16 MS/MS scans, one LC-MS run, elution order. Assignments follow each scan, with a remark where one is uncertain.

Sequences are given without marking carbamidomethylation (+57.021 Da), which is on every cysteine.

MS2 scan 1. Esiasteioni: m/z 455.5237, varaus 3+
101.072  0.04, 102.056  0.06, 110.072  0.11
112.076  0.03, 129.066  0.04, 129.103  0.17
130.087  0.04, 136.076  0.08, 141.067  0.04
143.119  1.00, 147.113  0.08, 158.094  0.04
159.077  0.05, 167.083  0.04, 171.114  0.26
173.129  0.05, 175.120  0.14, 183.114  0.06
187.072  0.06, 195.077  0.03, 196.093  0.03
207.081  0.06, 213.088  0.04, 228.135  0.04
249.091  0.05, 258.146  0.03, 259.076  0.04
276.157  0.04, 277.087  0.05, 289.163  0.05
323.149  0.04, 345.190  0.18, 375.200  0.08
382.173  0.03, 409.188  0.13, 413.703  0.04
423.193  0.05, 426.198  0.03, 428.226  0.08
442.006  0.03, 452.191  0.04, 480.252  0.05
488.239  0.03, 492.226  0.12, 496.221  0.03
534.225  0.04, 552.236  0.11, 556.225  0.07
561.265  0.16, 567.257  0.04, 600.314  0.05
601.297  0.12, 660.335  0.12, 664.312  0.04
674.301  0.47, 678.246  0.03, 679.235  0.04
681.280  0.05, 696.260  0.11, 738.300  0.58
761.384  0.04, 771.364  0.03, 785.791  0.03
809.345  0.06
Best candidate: ANHEEDLM(ox)SM(ox)R 0.90
Calculated monoisotopic mass: 1363.5497 Da | Precursor mass error: -0.3 ppm | Protein match: Keratin, type I cytoskeletal 13-like (LOC115576003, A0A671WE89) | Taxon: Sparus aurata
Fragment ions: 175.120 y1+, 409.188 y3+, 556.225 y4+, 323.149 b3+, 452.191 b4+, 696.260 b6+, 809.345 b7+, 345.190 y3-CH4SO+, 196.093 y3-H2O++, 492.226 y4-CH4SO+, 678.246 b6-H2O+, 679.235 b6-NH3+, 158.094 a2+, 102.056 imm. E, 110.072 imm. H

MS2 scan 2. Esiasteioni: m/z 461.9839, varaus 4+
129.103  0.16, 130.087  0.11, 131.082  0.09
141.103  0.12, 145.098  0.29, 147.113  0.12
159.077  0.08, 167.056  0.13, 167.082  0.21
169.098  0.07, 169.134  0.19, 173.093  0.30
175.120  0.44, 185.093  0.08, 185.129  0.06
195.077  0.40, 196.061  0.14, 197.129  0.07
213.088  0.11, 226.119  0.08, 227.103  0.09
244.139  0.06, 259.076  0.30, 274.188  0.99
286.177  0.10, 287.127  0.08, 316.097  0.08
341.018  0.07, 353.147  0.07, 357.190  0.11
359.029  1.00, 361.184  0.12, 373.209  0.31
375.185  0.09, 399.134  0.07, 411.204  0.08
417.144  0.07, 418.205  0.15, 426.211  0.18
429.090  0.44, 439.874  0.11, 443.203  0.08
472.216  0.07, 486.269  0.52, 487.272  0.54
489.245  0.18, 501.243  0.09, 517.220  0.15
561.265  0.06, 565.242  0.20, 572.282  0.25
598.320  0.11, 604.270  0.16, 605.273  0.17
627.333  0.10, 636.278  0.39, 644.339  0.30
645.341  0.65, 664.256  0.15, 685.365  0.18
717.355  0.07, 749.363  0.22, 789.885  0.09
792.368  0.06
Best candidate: APVSTTEHVHSTPQPEK 0.90
Calculated monoisotopic mass: 1843.9064 Da | Precursor mass error: +0.0 ppm | Protein match: 5'-(N(7)-methylguanosine 5'-triphospho)-[mRNA] hydrolase (DCP1A, A0A671VZC5) | Taxon: Sparus aurata
Fragment ions: 147.113 y1+, 373.209 y3+, 598.320 y5+, 169.098 b2+, 129.103 y1-H2O+, 130.087 y1-NH3+, 141.103 a2+
Further peaks fit a co-eluting peptide: RAECM(ox)LDQADR (3+), giving 175.120 y1+, 357.190 b3+, 361.184 y3+, 489.245 y4+, 517.220 b4+, 604.270 y5+, 664.256 b5+, 717.355 y6+

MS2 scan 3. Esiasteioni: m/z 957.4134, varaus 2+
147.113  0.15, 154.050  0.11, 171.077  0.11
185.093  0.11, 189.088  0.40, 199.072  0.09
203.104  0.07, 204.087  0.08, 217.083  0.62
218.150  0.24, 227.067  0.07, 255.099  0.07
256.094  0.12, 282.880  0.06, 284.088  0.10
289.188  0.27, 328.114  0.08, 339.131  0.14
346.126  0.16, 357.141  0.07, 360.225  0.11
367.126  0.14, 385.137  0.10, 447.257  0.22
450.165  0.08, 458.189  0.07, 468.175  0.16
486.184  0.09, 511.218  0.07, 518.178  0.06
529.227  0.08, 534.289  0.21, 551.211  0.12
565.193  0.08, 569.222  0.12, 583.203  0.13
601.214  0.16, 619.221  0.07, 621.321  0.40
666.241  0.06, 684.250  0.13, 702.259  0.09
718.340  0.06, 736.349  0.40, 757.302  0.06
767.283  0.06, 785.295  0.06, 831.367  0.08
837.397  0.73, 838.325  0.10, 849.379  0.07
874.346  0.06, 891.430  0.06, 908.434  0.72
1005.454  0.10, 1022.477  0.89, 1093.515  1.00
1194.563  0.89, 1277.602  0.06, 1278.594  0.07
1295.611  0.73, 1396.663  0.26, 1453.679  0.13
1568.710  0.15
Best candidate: SEEDLCCPVCRDVFK 0.90
Calculated monoisotopic mass: 1912.8118 Da | Precursor mass error: +0.3 ppm | Protein match: Uncharacterized protein (A0A671W979) | Taxon: Sparus aurata
Fragment ions: 147.113 y1+, 1453.679 y11+, 1568.710 y12+, 849.379 y13++, 217.083 b2+, 346.126 b3+, 718.340 y11-H2O++, 199.072 b2-H2O+, 328.114 b3-H2O+, 189.088 a2+

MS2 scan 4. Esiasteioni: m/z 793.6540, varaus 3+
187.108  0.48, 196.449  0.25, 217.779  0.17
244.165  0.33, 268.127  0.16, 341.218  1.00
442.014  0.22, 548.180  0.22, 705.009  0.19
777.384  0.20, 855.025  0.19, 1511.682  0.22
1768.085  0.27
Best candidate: DVEEESSEEESSDGEEEAAPPK 0.60
Fragment ions: 244.165 y2+, 341.218 y3+, 187.108 a2+

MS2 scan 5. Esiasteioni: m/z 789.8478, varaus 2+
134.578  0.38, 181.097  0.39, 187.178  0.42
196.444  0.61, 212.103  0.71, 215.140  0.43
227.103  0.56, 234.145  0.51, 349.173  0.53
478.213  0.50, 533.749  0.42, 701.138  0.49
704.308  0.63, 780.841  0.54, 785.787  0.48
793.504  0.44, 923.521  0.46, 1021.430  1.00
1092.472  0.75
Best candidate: M(ox)PELAESTPEEDSK 0.90
Calculated monoisotopic mass: 1577.6767 Da | Precursor mass error: +2.8 ppm | Protein match: Macrophage-capping protein (CAPG, A0A671VU84) | Taxon: Sparus aurata
Fragment ions: 234.145 y2+, 349.173 y3+, 478.213 y4+, 704.308 y6+, 1021.430 y9+, 1092.472 y10+, 181.097 b2-CH4SO+, 780.841 precursor-H2O++, 227.103 int PE

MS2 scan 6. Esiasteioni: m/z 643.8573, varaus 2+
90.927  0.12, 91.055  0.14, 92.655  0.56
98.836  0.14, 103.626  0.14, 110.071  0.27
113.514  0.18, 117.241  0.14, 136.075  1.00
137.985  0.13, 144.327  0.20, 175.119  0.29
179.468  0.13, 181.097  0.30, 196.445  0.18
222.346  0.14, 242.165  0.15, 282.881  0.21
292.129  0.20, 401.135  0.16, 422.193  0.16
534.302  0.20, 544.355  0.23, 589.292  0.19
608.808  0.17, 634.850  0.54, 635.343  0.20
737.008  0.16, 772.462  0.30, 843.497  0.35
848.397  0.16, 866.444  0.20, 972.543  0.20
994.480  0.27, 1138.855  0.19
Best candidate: QSVEADIAGLKR 0.90
Calculated monoisotopic mass: 1285.6990 Da | Precursor mass error: +0.8 ppm | Protein match: Keratin 15 (krt94, A0A671TYG0) | Taxon: Sparus aurata
Fragment ions: 175.119 y1+, 544.355 y5+, 772.462 y7+, 843.497 y8+, 972.543 y9+, 634.850 precursor-H2O++, 635.343 precursor-NH3++

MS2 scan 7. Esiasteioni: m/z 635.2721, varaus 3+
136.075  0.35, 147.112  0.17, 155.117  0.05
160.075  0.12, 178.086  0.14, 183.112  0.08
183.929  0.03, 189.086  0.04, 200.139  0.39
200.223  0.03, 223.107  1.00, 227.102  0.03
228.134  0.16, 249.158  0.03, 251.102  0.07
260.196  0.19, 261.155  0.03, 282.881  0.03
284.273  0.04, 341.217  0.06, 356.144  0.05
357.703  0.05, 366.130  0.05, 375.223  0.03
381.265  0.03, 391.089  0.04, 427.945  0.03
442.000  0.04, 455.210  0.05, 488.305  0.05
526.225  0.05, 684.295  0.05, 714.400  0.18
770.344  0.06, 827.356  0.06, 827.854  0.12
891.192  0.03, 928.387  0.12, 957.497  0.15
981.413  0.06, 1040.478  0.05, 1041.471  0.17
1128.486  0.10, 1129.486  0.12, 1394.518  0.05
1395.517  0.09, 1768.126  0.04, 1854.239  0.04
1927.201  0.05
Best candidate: SYDATTHFETTCDDIK 0.90
Calculated monoisotopic mass: 1902.7942 Da | Precursor mass error: +0.2 ppm | Protein match: Rab GDP dissociation inhibitor (GDI2, A0A671WL85) | Taxon: Sparus aurata
Fragment ions: 147.112 y1+, 260.196 y2+, 375.223 y3+, 981.413 y8+, 1128.486 y9+, 827.356 y14++, 251.102 b2+, 366.130 b3+, 223.107 a2+, 391.089 int CDD, 136.075 imm. Y, 1129.486 y9+ isotope

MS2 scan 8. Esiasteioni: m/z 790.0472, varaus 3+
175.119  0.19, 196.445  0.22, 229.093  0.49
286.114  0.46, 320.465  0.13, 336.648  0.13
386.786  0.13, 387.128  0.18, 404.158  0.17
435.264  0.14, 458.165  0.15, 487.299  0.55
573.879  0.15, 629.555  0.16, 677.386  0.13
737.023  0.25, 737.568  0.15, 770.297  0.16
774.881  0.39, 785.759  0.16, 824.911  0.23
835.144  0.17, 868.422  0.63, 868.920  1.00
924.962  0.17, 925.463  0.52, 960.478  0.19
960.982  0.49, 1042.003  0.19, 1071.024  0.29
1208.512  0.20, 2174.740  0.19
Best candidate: NNGYAISTPTNEQYRGDGIAAR 0.90
Calculated monoisotopic mass: 2367.1203 Da | Precursor mass error: -0.2 ppm | Protein match: 2-oxoisovalerate dehydrogenase subunit alpha (BCKDHA, A0A671XLX9) | Taxon: Sparus aurata
Fragment ions: 175.119 y1+, 487.299 y5+, 824.911 y15++, 868.422 y16++, 924.962 y17++, 960.478 y18++, 1042.003 y19++, 229.093 b2+, 286.114 b3+, 868.920 y16++ isotope

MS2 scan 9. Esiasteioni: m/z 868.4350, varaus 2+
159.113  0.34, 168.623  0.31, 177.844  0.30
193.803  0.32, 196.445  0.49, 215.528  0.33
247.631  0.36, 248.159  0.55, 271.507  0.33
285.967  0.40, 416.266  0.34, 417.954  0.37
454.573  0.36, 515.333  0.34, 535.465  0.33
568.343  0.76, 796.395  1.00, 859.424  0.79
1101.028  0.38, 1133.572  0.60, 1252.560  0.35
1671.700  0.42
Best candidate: VSSDTLSHIYTFHTK 0.60
Fragment ions: 248.159 y2+, 796.395 y6+, 1133.572 y9+, 159.113 a2+, 859.424 precursor-H2O++

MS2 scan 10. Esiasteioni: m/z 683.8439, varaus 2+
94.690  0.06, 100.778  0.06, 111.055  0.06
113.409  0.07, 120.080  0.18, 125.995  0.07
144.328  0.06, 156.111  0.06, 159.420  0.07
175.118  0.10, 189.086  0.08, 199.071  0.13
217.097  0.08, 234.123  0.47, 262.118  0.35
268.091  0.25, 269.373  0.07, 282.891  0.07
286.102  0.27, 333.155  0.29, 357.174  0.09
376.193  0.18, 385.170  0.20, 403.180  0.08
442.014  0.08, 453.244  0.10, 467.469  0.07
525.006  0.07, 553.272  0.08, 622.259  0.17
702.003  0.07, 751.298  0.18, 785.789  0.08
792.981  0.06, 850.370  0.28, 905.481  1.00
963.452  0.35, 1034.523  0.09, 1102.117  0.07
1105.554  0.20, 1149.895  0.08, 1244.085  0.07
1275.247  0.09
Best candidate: NFAEPGSNVYLR 0.90
Calculated monoisotopic mass: 1365.6677 Da | Precursor mass error: +4.0 ppm | Protein match: Glycogen debranching enzyme (AGL, A0A671UFB2) | Taxon: Sparus aurata
Fragment ions: 175.118 y1+, 905.481 y8+, 453.244 y8++, 1034.523 y9+, 1105.554 y10+, 262.118 b2+, 333.155 b3+, 234.123 a2+, 120.080 imm. F
Further peaks fit a co-eluting peptide: DTSVIVEMDNSR (2+), giving 376.193 y3+, 403.180 b4+, 622.259 y5+, 751.298 y6+, 850.370 y7+, 963.452 y8+

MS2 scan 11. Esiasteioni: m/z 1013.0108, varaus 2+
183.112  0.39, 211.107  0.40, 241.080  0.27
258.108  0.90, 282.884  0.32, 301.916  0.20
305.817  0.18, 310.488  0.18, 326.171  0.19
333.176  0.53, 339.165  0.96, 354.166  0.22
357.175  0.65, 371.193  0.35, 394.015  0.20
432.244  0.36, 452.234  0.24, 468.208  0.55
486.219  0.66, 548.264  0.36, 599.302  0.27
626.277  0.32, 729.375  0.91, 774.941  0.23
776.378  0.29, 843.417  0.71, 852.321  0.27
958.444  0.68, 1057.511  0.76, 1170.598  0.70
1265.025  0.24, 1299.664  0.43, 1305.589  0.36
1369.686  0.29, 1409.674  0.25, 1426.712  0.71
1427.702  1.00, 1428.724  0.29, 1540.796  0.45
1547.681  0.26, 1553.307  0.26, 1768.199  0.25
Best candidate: EVQELGAQIVDNPAEVADK 0.99
Calculated monoisotopic mass: 2024.0062 Da | Precursor mass error: +0.4 ppm | Protein match: 3-hydroxyisobutyrate dehydrogenase (HIBADH, A0A671UV77) | Taxon: Sparus aurata
Fragment ions: 333.176 y3+, 432.244 y4+, 729.375 y7+, 843.417 y8+, 958.444 y9+, 1057.511 y10+, 1170.598 y11+, 1369.686 y13+, 1426.712 y14+, 357.175 b3+, 486.219 b4+, 599.302 b5+, 1409.674 y14-NH3+, 211.107 b2-H2O+, 339.165 b3-H2O+, 468.208 b4-H2O+, 258.108 int QE, 371.193 int QEL

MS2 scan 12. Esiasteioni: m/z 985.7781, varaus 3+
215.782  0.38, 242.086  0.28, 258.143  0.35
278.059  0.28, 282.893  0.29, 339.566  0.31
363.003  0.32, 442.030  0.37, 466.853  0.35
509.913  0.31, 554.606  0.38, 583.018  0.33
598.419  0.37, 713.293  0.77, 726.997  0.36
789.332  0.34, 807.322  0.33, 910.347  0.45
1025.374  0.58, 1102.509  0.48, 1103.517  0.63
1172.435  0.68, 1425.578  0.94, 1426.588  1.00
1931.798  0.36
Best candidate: AFGEVDGQQVAVIDTPGVFDTCEDEEK 0.60
Fragment ions: 910.347 y7+, 1025.374 y8+, 1172.435 y9+, 1425.578 y12+, 713.293 y12++, 1102.509 b11+, 258.143 y2-H2O+, 1103.517 b11+ isotope, 1426.588 y12+ isotope

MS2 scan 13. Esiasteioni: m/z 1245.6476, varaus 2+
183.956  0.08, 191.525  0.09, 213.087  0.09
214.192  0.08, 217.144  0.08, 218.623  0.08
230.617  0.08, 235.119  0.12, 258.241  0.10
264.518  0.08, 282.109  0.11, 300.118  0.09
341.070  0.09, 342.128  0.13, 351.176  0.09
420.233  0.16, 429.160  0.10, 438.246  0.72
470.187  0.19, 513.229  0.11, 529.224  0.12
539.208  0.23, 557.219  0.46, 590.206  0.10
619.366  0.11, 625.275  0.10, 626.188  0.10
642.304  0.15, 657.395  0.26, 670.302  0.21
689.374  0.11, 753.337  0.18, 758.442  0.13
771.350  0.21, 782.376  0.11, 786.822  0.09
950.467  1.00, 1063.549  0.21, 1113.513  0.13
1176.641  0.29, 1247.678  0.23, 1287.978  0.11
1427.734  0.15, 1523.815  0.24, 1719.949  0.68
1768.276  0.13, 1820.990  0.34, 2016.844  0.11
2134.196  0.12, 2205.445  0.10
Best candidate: SPDEGAITPVYLALLPAGATDPHGK 0.99
Calculated monoisotopic mass: 2489.2802 Da | Precursor mass error: +0.2 ppm
Fragment ions: 438.246 y4+, 782.376 y8+, 950.467 y10+, 1063.549 y11+, 1176.641 y12+, 1247.678 y13+, 1523.815 y15+, 1719.949 y17+, 1820.990 y18+, 300.118 b3+, 429.160 b4+, 557.219 b6+, 670.302 b7+, 771.350 b8+, 1427.734 b14+, 420.233 y4-H2O+, 282.109 b3-H2O+, 539.208 b6-H2O+, 753.337 b8-H2O+, 529.224 a6+, 642.304 a7+, 213.087 int PD, 235.119 int PH, 342.128 int PDE, 470.187 int PDEGA, 513.229 int PAGATD, 657.395 int PVYLAL

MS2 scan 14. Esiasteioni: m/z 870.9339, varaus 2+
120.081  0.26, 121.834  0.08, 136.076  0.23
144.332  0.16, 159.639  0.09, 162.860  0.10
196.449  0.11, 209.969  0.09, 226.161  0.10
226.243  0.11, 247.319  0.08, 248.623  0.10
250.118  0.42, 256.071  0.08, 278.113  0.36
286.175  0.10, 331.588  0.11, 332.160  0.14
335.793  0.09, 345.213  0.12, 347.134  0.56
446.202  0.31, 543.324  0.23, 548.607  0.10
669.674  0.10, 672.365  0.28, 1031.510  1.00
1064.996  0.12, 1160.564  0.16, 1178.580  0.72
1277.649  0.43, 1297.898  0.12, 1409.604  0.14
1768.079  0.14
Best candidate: NYSVVFPFDEPLASR 0.90
Calculated monoisotopic mass: 1739.8519 Da | Precursor mass error: +0.8 ppm | Protein match: Sarcosine dehydrogenase, mitochondrial (SARDH, A0A671WXX2) | Taxon: Sparus aurata
Fragment ions: 543.324 y5+, 672.365 y6+, 1031.510 y9+, 1178.580 y10+, 1277.649 y11+, 278.113 b2+, 1160.564 y10-H2O+, 347.134 b3-H2O+, 446.202 b4-H2O+, 250.118 a2+, 286.175 int SVV, 120.081 imm. F, 136.076 imm. Y

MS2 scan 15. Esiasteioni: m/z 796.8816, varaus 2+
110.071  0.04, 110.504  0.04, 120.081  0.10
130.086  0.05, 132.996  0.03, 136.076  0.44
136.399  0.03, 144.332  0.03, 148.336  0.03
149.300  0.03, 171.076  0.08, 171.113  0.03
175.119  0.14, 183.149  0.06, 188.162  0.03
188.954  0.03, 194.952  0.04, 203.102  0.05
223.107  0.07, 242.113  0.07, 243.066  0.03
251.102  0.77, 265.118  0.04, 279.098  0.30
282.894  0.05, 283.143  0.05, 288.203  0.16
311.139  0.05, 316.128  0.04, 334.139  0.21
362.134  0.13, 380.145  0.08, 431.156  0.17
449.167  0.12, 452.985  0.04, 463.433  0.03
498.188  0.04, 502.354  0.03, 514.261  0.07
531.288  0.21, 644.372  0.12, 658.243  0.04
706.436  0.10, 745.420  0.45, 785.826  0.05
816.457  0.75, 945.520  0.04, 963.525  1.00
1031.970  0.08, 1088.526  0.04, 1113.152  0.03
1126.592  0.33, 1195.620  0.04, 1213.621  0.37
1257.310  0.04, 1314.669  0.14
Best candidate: DYTSYFATINELR 0.99
Calculated monoisotopic mass: 1591.7518 Da | Precursor mass error: -2.0 ppm | Protein match: Keratin 99 (LOC115581206, A0A671TU92) | Taxon: Sparus aurata
Fragment ions: 175.119 y1+, 288.203 y2+, 531.288 y4+, 644.372 y5+, 745.420 y6+, 816.457 y7+, 963.525 y8+, 1126.592 y9+, 1213.621 y10+, 1314.669 y11+, 279.098 b2+, 380.145 b3+, 514.261 y4-NH3+, 945.520 y8-H2O+, 1195.620 y10-H2O+, 362.134 b3-H2O+, 449.167 b4-H2O+, 251.102 a2+, 265.118 int YT, 283.143 int YF-CO, 311.139 int YF, 120.081 imm. F, 136.076 imm. Y

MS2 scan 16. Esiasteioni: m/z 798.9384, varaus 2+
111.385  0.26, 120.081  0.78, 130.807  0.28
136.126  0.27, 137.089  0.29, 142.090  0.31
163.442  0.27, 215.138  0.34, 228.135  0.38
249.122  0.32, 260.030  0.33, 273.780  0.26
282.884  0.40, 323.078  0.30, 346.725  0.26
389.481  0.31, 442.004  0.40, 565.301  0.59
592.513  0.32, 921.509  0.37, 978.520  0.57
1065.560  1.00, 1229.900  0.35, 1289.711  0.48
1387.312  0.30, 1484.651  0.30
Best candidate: FTLGLSGGSLVSMLSK 0.90
Calculated monoisotopic mass: 1595.8593 Da | Precursor mass error: +1.9 ppm | Protein match: 6-phosphogluconolactonase (PGLS, A0A671XR35) | Taxon: Sparus aurata
Fragment ions: 565.301 y5+, 921.509 y9+, 978.520 y10+, 1065.560 y11+, 249.122 b2+, 120.081 imm. F

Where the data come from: Taxonomy: Sparus aurata. Experimental condition: material: skin mucus; treatment: hypoxia. Cleavage enzyme: trypsin. Instrument for these spectra: Q Exactive.